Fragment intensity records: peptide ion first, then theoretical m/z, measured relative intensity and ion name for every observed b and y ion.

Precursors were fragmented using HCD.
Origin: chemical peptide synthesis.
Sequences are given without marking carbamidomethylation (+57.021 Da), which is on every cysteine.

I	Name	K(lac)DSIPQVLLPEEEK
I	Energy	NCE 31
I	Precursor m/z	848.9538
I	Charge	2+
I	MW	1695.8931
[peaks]
mz 147.113 abund 9 (y1)
mz 276.155 abund 5 (y2)
mz 316.150 abund 77 (b2)
mz 403.182 abund 96 (b3)
mz 405.198 abund 9 (y3)
mz 516.266 abund 18 (b4)
mz 534.241 abund 5 (y4)
mz 542.798 abund 1 (y9^2)
mz 591.324 abund 8 (y10^2)
mz 631.293 abund 100 (y5)
mz 647.866 abund 1 (y11^2)
mz 711.380 abund 1 (b12^2)
mz 741.378 abund 1 (b6)
mz 744.377 abund 21 (y6)
mz 857.461 abund 15 (y7)
mz 953.530 abund 2 (b8)
mz 956.530 abund 7 (y8)
mz 1084.589 abund 2 (y9)
mz 1181.641 abund 86 (y10)
mz 1294.725 abund 1 (y11)
mz 1381.757 abund 3 (y12)
mz 1421.752 abund 1 (b12)
mz 1496.784 abund 1 (y13)
$$$$

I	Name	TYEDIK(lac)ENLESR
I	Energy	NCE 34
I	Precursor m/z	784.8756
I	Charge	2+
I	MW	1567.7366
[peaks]
mz 175.119 abund 94 (y1)
mz 262.151 abund 36 (y2)
mz 265.118 abund 64 (b2)
mz 391.194 abund 21 (y3)
mz 509.188 abund 24 (b4)
mz 618.321 abund 40 (y5)
mz 747.363 abund 43 (y6)
mz 947.479 abund 100 (y7)
mz 1060.563 abund 25 (y8)
mz 1175.590 abund 50 (y9)
mz 1304.633 abund 52 (y10)
$$$$

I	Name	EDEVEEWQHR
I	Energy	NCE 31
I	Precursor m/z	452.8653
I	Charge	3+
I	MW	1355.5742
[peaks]
mz 156.593 abund 1 (y2^2)
mz 175.119 abund 100 (y1)
mz 245.077 abund 20 (b2)
mz 312.178 abund 58 (y2)
mz 313.662 abund 19 (y4^2)
mz 378.183 abund 13 (y5^2)
mz 440.236 abund 42 (y3)
mz 442.704 abund 48 (y6^2)
mz 473.188 abund 2 (b4)
mz 492.238 abund 12 (y7^2)
mz 556.760 abund 16 (y8^2)
mz 626.316 abund 52 (y4)
mz 755.358 abund 23 (y5)
mz 884.401 abund 16 (y6)
mz 983.469 abund 1 (y7)
$$$$

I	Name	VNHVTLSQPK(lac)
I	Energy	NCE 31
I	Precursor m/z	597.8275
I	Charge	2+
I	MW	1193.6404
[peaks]
mz 110.071 abund 6 (immonium H)
mz 214.119 abund 1 (b2)
mz 219.134 abund 16 (y1)
mz 316.187 abund 100 (y2)
mz 332.692 abund 1 (b6^2)
mz 351.178 abund 15 (b3)
mz 376.208 abund 1 (b7^2)
mz 440.238 abund 1 (b8^2)
mz 444.245 abund 1 (y3)
mz 450.246 abund 11 (b4)
mz 488.764 abund 1 (b9^2)
mz 531.277 abund 1 (y4)
mz 551.294 abund 7 (b5)
mz 644.361 abund 1 (y5)
mz 664.378 abund 7 (b6)
mz 745.409 abund 1 (y6)
mz 751.410 abund 4 (b7)
mz 879.468 abund 5 (b8)
mz 976.521 abund 1 (b9)
mz 981.536 abund 1 (y8)
$$$$

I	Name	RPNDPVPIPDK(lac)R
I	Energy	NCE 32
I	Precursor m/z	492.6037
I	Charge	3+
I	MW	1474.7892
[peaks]
mz 175.119 abund 25 (y1)
mz 242.119 abund 5 (b4^2)
mz 254.161 abund 4 (b2)
mz 290.646 abund 12 (b5^2)
mz 294.161 abund 41 (y4^2)
mz 350.703 abund 2 (y5^2)
mz 375.235 abund 70 (y2)
mz 388.706 abund 1 (b7^2)
mz 399.229 abund 10 (y6^2)
mz 445.248 abund 4 (b8^2)
mz 483.231 abund 74 (b4)
mz 490.262 abund 6 (y3)
mz 551.288 abund 2 (b10^2)
mz 580.284 abund 75 (b5)
mz 587.315 abund 100 (y4)
mz 651.346 abund 41 (b11^2)
mz 679.352 abund 93 (b6)
mz 700.399 abund 7 (y5)
mz 797.452 abund 70 (y6)
mz 889.489 abund 3 (b8)
$$$$

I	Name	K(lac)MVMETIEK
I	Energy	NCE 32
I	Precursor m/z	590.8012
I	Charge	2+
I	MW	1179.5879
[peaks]
mz 147.113 abund 36 (y1)
mz 276.155 abund 24 (y2)
mz 310.169 abund 2 (y5^2)
mz 332.164 abund 44 (b2)
mz 389.239 abund 12 (y3)
mz 425.223 abund 1 (y7^2)
mz 431.232 abund 25 (b3)
mz 490.287 abund 11 (y4)
mz 517.748 abund 2 (b8^2)
mz 619.330 abund 19 (y5)
mz 691.315 abund 3 (b5)
mz 750.370 abund 65 (y6)
mz 792.363 abund 4 (b6)
mz 849.439 abund 100 (y7)
mz 980.479 abund 31 (y8)
mz 1034.490 abund 1 (b8)
$$$$

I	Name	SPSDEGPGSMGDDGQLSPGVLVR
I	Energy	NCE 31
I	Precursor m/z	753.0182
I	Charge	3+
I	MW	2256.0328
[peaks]
mz 175.119 abund 24 (y1)
mz 185.092 abund 24 (b2)
mz 194.139 abund 1 (y3^2)
mz 272.124 abund 1 (b3)
mz 274.187 abund 7 (y2)
mz 320.711 abund 37 (y6^2)
mz 364.227 abund 4 (y7^2)
mz 387.151 abund 12 (b4)
mz 387.271 abund 13 (y3)
mz 486.340 abund 4 (y4)
mz 516.194 abund 16 (b5)
mz 543.361 abund 9 (y5)
mz 573.215 abund 10 (b6)
mz 628.336 abund 1 (y12^2)
mz 640.414 abund 100 (y6)
mz 727.446 abund 67 (y7)
mz 814.321 abund 12 (b9)
mz 840.530 abund 36 (y8)
mz 871.431 abund 3 (y18^2)
mz 945.362 abund 9 (b10)
mz 968.589 abund 9 (y9)
mz 993.465 abund 2 (y20^2)
mz 1002.383 abund 2 (b11)
mz 1025.610 abund 4 (y10)
mz 1117.410 abund 5 (b12)
mz 1140.637 abund 2 (y11)
mz 1232.437 abund 4 (b13)
mz 1289.459 abund 2 (b14)
mz 1417.517 abund 6 (b15)
mz 1530.601 abund 1 (b16)
mz 1741.854 abund 2 (y18)
$$$$

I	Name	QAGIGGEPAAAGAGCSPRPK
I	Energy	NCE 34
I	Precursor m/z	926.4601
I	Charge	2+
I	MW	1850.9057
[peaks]
mz 147.113 abund 19 (y1)
mz 200.103 abund 50 (b2)
mz 244.166 abund 9 (y2)
mz 257.124 abund 92 (b3)
mz 427.230 abund 23 (b5)
mz 484.251 abund 19 (b6)
mz 613.294 abund 100 (b7)
$$$$

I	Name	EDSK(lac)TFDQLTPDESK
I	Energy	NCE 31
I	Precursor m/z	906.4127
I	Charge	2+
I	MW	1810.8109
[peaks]
mz 147.113 abund 9 (y1)
mz 234.145 abund 21 (y2)
mz 245.077 abund 7 (b2)
mz 363.187 abund 13 (y3)
mz 459.232 abund 2 (y8^2)
mz 478.214 abund 9 (y4)
mz 532.225 abund 4 (b4)
mz 575.267 abund 100 (y5)
mz 619.283 abund 1 (b10^2)
mz 633.273 abund 6 (b5)
mz 676.315 abund 28 (y6)
mz 740.862 abund 1 (y12^2)
mz 780.341 abund 1 (b6)
mz 789.399 abund 10 (y7)
mz 833.360 abund 1 (b14^2)
mz 895.368 abund 1 (b7)
mz 917.457 abund 7 (y8)
mz 1023.427 abund 1 (b8)
mz 1032.484 abund 14 (y9)
mz 1136.511 abund 2 (b9)
mz 1179.553 abund 19 (y10)
mz 1237.558 abund 3 (b10)
mz 1280.600 abund 23 (y11)
mz 1480.717 abund 1 (y12)
mz 1567.749 abund 1 (y13)
$$$$

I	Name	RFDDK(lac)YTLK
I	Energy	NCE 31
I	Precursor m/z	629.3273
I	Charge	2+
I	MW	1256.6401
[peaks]
mz 147.113 abund 100 (y1)
mz 260.197 abund 25 (y2)
mz 361.245 abund 14 (y3)
mz 367.677 abund 3 (b5^2)
mz 419.204 abund 11 (b3)
mz 449.209 abund 4 (b6^2)
mz 499.733 abund 34 (b7^2)
mz 524.308 abund 11 (y4)
mz 534.231 abund 40 (b4)
mz 724.424 abund 9 (y5)
mz 734.347 abund 44 (b5)
mz 839.451 abund 9 (y6)
mz 897.410 abund 31 (b6)
mz 954.478 abund 3 (y7)
mz 998.458 abund 41 (b7)
mz 1101.546 abund 1 (y8)
mz 1111.542 abund 27 (b8)
$$$$

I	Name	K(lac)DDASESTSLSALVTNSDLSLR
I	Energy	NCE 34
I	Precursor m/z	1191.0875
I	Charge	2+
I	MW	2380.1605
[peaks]
mz 175.119 abund 39 (y1)
mz 288.203 abund 10 (y2)
mz 316.150 abund 28 (b2)
mz 375.235 abund 14 (y3)
mz 431.177 abund 66 (b3)
mz 488.319 abund 42 (y4)
mz 502.214 abund 20 (b4)
mz 589.246 abund 7 (b5)
mz 603.346 abund 9 (y5)
mz 690.378 abund 12 (y6)
mz 718.289 abund 5 (b6)
mz 804.421 abund 21 (y7)
mz 805.321 abund 5 (b7)
mz 905.469 abund 90 (y8)
mz 1004.537 abund 61 (y9)
mz 1117.621 abund 41 (y10)
mz 1188.658 abund 43 (y11)
mz 1275.690 abund 100 (y12)
mz 1388.774 abund 34 (y13)
mz 1475.806 abund 41 (y14)
mz 1576.854 abund 24 (y15)
mz 1663.886 abund 41 (y16)
mz 1792.929 abund 14 (y17)
mz 1879.961 abund 13 (y18)
$$$$

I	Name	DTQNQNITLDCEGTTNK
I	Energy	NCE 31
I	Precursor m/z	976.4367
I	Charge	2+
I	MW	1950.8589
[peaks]
mz 147.113 abund 21 (y1)
mz 217.082 abund 23 (b2)
mz 261.156 abund 11 (y2)
mz 362.203 abund 35 (y3)
mz 459.183 abund 11 (b4)
mz 463.251 abund 16 (y4)
mz 520.273 abund 55 (y5)
mz 587.242 abund 43 (b5)
mz 649.315 abund 6 (y6)
mz 683.319 abund 33 (y12^2)
mz 701.285 abund 23 (b6)
mz 804.370 abund 6 (y14^2)
mz 809.346 abund 33 (y7)
mz 814.369 abund 20 (b7)
mz 924.373 abund 60 (y8)
mz 1037.457 abund 16 (y9)
mz 1138.505 abund 100 (y10)
mz 1143.528 abund 9 (b10)
mz 1251.589 abund 13 (y11)
mz 1493.690 abund 4 (y13)
$$$$

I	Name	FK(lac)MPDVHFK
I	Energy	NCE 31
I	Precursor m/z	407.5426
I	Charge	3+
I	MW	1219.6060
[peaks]
mz 147.113 abund 64 (y1)
mz 216.124 abund 55 (y3^2)
mz 240.120 abund 11 (b3^2)
mz 265.658 abund 62 (y4^2)
mz 288.646 abund 2 (b4^2)
mz 294.181 abund 58 (y2)
mz 348.192 abund 96 (b2)
mz 371.698 abund 62 (y6^2)
mz 431.240 abund 53 (y3)
mz 437.218 abund 14 (y7^2)
mz 479.232 abund 36 (b3)
mz 530.309 abund 26 (y4)
mz 537.276 abund 4 (y8^2)
mz 576.285 abund 3 (b4)
mz 645.336 abund 24 (y5)
mz 691.312 abund 10 (b5)
mz 742.388 abund 100 (y6)
mz 790.380 abund 3 (b6)
mz 873.429 abund 3 (y7)
mz 927.439 abund 3 (b7)
$$$$

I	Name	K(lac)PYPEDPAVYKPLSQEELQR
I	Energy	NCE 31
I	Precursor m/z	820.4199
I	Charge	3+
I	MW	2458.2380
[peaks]
mz 175.119 abund 45 (y1)
mz 298.176 abund 23 (b2)
mz 303.178 abund 5 (y2)
mz 401.685 abund 2 (b6^2)
mz 416.262 abund 4 (y3)
mz 445.222 abund 3 (y7^2)
mz 450.211 abund 1 (b7^2)
mz 461.239 abund 58 (b3)
mz 545.304 abund 10 (y4)
mz 550.291 abund 22 (y9^2)
mz 614.338 abund 10 (y10^2)
mz 674.347 abund 8 (y5)
mz 687.335 abund 2 (b5)
mz 729.369 abund 1 (b12^2)
mz 785.911 abund 2 (b13^2)
mz 802.362 abund 71 (b6)
mz 829.449 abund 36 (y14^2)
mz 886.963 abund 11 (y15^2)
mz 889.437 abund 36 (y7)
mz 970.452 abund 7 (b8)
mz 1000.010 abund 53 (y17^2)
mz 1002.521 abund 8 (y8)
mz 1069.520 abund 17 (b9)
mz 1081.542 abund 23 (y18^2)
mz 1099.574 abund 100 (y9)
mz 1130.068 abund 13 (y19^2)
mz 1227.669 abund 4 (y10)
mz 1232.583 abund 6 (b10)
mz 1360.678 abund 1 (b11)
mz 1390.733 abund 11 (y11)
mz 1457.731 abund 4 (b12)
mz 1560.838 abund 1 (y13)
$$$$